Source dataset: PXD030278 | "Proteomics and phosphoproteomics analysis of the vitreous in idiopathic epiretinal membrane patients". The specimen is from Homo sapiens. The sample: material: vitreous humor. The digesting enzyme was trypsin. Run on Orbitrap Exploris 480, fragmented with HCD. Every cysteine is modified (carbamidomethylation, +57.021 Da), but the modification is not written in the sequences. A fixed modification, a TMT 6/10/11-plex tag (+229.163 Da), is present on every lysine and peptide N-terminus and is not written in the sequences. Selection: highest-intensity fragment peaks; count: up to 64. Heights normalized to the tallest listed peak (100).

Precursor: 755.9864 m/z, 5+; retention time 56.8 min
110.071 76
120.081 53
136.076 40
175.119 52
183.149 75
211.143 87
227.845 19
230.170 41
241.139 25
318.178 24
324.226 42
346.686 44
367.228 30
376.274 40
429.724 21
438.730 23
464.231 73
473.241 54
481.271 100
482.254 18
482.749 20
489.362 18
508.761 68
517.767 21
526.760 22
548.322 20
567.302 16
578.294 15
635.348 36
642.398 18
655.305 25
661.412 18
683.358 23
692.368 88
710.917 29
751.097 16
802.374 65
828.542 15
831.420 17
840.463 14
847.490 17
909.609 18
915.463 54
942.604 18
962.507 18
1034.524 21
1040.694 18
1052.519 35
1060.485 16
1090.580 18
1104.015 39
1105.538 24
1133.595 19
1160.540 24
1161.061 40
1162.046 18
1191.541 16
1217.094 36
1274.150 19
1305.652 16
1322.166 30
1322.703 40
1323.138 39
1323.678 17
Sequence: HNPGGPSSAVPLLLSYFQGPEAGPVHLFTTYDR, carrying a sodium ion in place of a proton (+21.982 Da) at an undetermined site [high, 90%]
Source protein: Retinol-binding protein 3 (RBP3, P10745); Location: 480-512; Species: Homo sapiens; Precursor neutral mass: 3774.896 Da
Ion assignments: {"imm(H)": 110.07, "imm(F)": 120.08, "imm(Y)": 136.08, "y(1)": 175.12, "internal PL-CO": 183.15, "internal PL": 211.14, "tag ion": 230.17, "b(2)++": 241.14, "b(4)++": 318.18, "internal PLL": 324.23, "b(5)++": 346.69, "b(1)": 367.23, "b(7)-H2O++": 429.72, "b(7)++": 438.73, "b(8)-H2O++": 473.24, "b(2)": 481.27, "b(8)++": 482.25, "b(9)-H2O++": 508.76, "b(9)++": 517.77, "y(8)++": 526.76, "b(10)++": 567.30, "b(4)": 635.35, "y(5)": 655.31, "b(5)": 692.37, "y(6)": 802.37, "y(7)": 915.46, "b(9)": 1034.52, "y(8)": 1052.52, "y(18)++": 1060.49, "y(19)++": 1104.02, "b(10)": 1133.60, "y(20)++": 1160.54, "y(21)++": 1217.09, "y(11)": 1305.65, "y(23)++": 1322.17}